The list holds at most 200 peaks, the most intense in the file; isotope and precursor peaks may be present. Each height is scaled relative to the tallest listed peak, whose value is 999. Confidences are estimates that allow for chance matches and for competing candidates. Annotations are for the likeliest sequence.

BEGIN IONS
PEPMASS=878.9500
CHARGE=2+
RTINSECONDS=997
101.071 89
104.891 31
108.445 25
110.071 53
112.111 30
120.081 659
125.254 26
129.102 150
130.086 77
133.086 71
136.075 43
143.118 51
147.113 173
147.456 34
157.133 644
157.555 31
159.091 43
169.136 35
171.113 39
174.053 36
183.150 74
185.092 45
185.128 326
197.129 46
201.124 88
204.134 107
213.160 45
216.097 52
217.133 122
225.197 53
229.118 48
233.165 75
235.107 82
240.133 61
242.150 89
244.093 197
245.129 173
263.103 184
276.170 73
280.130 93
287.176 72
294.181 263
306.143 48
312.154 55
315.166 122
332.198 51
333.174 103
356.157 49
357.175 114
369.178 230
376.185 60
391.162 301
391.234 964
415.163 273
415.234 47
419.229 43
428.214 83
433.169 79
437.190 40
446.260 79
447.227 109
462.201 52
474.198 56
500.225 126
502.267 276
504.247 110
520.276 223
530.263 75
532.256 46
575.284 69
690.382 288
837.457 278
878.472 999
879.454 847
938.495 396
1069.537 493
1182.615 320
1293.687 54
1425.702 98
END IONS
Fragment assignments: 147.113 = y1+, 294.181 = y2+, 391.234 = y3+, 520.276 = y4+, 690.382 = y6+, 837.457 = y7+, 419.229 = y7++, 938.495 = y8+, 1069.537 = y9+, 1182.615 = y10+, 1425.702 = y12+, 185.128 = b2+, 332.198 = b3+, 447.227 = b4+, 575.284 = b5+, 129.102 = y1-H2O+, 130.086 = y1-NH3+, 276.170 = y2-H2O+, 502.267 = y4-H2O+, 157.133 = a2+, 143.118 = internal-GI-CO, 171.113 = internal-GI, 216.097 = internal-DQ-CO, 217.133 = internal-PF-CO, 235.107 = internal-FD-CO, 242.150 = internal-QL, 244.093 = internal-DQ, 245.129 = internal-PF, 263.103 = internal-FD, 306.143 = internal-TFG, 357.175 = internal-DQL, 376.185 = internal-IFD, 391.162 = internal-FDQ, 504.247 = internal-IFDQ, 101.071 = imm(Q), 120.081 = imm(F)
What it could be:
1. AIFDQLMTFGIEPFK (confident)
Modifications: none
Formula: C84H125N17O22S
Error: -2.9 ppm
Share of listed intensity explained: 62%
Backbone bonds with an ion: 12 of 14
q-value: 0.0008
Measured neutral mass: 1755.885 Da
Stretches of unproven order: A1-I2, G10-I11

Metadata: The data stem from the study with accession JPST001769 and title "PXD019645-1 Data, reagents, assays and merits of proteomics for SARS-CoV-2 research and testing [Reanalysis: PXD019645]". The peptides come from proteins digested with trypsin. The data come from Orbitrap Fusion Lumos.